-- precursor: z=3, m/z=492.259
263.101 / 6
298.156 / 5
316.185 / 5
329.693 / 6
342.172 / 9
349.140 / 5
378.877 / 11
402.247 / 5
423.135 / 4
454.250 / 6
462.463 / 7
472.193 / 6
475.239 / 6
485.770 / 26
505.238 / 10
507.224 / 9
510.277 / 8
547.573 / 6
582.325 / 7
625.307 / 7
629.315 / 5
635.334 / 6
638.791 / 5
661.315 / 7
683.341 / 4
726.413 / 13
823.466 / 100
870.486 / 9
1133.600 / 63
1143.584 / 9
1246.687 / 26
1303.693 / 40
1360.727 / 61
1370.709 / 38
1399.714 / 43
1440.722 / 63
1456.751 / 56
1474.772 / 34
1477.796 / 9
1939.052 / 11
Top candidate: NGGLYFPK(hib)DHLK
Reliability: 80%
Competing matches: NGGLYFPKDHLK(hib) [5%]
Too few site-determining ions to place the modification firmly.
Species: Mus musculus
Observed mass: 1473.755 Da
Assignments under the best match:
726.413,y5
823.466,y6
485.770,y7(2+)
1133.600,y8
1246.687,y9
1303.693,y10
1360.727,y11
342.172,b4
505.238,b5
1474.772,parent

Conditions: Sample origin: Mus musculus. Sample conditions: material: kidney. Proteolysis: trypsin. MS used: timsTOF Pro. Fragment peaks have been charge-reduced to 1+ wherever their charge could be determined.